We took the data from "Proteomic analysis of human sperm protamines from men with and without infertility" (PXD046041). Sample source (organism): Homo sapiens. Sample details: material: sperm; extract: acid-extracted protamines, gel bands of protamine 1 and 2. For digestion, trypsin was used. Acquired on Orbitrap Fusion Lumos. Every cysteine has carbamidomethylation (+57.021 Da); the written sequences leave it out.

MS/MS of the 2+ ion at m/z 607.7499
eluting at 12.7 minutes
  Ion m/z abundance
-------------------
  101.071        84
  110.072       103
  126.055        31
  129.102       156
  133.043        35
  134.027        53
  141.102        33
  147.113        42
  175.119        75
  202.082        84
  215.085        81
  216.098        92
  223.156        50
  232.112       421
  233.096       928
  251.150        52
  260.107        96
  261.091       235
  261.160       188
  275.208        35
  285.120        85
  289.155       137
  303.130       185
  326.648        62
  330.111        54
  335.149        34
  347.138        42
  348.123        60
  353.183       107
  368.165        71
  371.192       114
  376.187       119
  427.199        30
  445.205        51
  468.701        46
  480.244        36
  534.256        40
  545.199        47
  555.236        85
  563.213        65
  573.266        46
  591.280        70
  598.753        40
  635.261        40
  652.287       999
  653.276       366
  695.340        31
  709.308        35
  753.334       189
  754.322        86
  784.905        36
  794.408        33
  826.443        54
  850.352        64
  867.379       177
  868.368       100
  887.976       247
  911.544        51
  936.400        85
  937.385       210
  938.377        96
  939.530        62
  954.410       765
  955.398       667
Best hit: not identified
Precursor neutral mass: 1213.485 Da